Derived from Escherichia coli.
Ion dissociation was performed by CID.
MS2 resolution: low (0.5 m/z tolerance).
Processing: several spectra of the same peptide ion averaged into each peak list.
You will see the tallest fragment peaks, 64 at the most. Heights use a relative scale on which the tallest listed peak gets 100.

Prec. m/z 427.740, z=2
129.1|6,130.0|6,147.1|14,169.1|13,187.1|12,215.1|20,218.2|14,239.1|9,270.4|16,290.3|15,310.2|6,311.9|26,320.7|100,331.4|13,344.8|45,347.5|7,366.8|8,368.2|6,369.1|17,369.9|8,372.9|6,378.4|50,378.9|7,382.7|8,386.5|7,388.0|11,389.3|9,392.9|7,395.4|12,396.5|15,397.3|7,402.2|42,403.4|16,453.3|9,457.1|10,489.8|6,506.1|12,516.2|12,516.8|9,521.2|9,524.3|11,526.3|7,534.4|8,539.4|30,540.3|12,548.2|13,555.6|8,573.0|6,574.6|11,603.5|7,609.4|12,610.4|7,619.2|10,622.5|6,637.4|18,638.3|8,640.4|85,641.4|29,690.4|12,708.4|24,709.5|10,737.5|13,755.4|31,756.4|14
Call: VDTHAIAK, 99%
Modified residues: none
Monoisotopic mass: 853.4658 Da
Backbone bonds with an ion: 7 of 7
Source protein: Glutamate synthase [NADPH] large chain (gltB, P09831)
Protein's organism: Escherichia coli
Order not fixed by the main ion series: none
Labelled peaks:
- 129.1: y(1)-H2O
- 147.1: y(1)
- 187.1: a(2)
- 215.1: b(2)
- 218.2: y(2)
- 270.4: y(5)²⁺
- 320.7: y(6)²⁺
- 331.4: y(3)
- 378.4: y(7)²⁺
- 402.2: y(4)
- 403.4: y(4)+i
- 453.3: b(4)
- 524.3: b(5)
- 539.4: y(5)
- 540.3: y(5)+i
- 609.4: a(6)
- 622.5: y(6)-H2O
- 637.4: b(6)
- 638.3: b(6)+i
- 640.4: y(6)
- 641.4: y(6)+i
- 690.4: b(7)-H2O
- 708.4: b(7)
- 709.5: b(7)+i
- 755.4: y(7)
- 756.4: y(7)+i